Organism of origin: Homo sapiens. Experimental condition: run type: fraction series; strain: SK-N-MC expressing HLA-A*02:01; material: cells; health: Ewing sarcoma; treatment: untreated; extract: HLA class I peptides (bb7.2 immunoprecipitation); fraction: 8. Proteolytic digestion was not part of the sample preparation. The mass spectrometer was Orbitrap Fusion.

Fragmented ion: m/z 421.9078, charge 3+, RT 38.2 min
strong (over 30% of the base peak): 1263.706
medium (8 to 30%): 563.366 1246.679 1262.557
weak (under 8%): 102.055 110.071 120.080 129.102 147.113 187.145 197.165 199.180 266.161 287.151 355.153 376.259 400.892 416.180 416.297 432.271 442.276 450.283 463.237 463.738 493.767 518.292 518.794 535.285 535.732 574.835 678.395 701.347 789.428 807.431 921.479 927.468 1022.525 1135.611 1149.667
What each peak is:
mz,ion
1263.71,prec
563.37,y4
1022.53,y8
1135.61,y9
678.40,y5
120.08,immonium F
921.48,y7
701.35,b6
789.43,y6-H2O
416.30,y3
807.43,y6
102.06,immonium E
Best match: KLTNEDFRKL
Confidence: 90%
Molecular formula: C56H94N16O17 | Error: +2.6 ppm | Matched intensity: 54% | Protein match: Protein Red (IK, Q13123) | Position in protein: 30-39 | Observed mass: 1262.702 Da | Stretches of unproven order: R8-L10